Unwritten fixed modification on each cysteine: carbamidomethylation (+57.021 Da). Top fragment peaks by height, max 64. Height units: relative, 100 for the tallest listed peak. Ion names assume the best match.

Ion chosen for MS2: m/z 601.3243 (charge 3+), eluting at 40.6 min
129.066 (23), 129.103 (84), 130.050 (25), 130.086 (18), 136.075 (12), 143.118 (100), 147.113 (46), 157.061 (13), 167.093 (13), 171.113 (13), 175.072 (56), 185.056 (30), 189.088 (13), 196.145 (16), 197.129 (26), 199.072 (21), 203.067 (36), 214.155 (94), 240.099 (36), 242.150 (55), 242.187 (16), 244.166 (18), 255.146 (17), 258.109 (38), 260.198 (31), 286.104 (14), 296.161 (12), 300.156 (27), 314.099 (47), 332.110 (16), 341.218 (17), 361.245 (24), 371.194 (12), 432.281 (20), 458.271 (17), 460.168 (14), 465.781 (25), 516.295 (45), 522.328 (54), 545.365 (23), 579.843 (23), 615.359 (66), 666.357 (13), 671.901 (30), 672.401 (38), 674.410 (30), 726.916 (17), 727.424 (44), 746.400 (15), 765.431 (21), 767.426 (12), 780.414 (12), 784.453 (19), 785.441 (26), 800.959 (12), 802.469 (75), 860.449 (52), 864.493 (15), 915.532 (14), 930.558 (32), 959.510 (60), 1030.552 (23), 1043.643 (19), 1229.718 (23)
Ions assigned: y1 +K = 147.11, y2 +L = 260.20, y3 +T = 361.25, y4 +A = 432.28, y5 +L = 545.37, y6 +E = 674.41, y7 +Q = 802.47, y8 +K = 930.56, y8^2 = 465.78, y9 +L = 1043.64, y9^2 = 522.33, y10^2 +D = 579.84, y11 +A = 1229.72, y11^2 = 615.36, y12^2 +I = 671.90, b2 +DS = 203.07, b3 +E = 332.11, b4 +Q = 460.17, y1-H2O = 129.10, y1-NH3 = 130.09, y2-H2O = 242.19, y7-H2O = 784.45, y7-NH3 = 785.44, y13-NH3^2 = 727.42, b2-H2O = 185.06, b3-H2O = 314.10, a2 = 175.07, internal QI-CO = 214.16, internal EQ-H2O = 240.10, internal QI = 242.15, internal EQ = 258.11, internal IAD = 300.16, internal EQI = 371.19, y12^2 13C = 672.40
Candidates, best first:
1) DSEQIADLKQELATLK	secure, 99%
PTMs: none; Molecular formula: C77H132N20O29; Monoisotopic mass: 1800.9469 Da; Share of listed intensity explained: 64%; Backbone bonds with an ion: 14 of 15; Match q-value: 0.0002; Residues whose order the peaks leave open: D1-S2

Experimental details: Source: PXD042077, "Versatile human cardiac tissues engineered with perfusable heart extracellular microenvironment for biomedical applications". Taxon: Sus scrofa domesticus. Porcine hearts decellularized and processed to ECM hydrogel; bottom-up proteomics digestion; LC-MS/MS on Q Exactive HF. Digestion: trypsin. Which instrument and fragmentation? Q Exactive HF and HCD.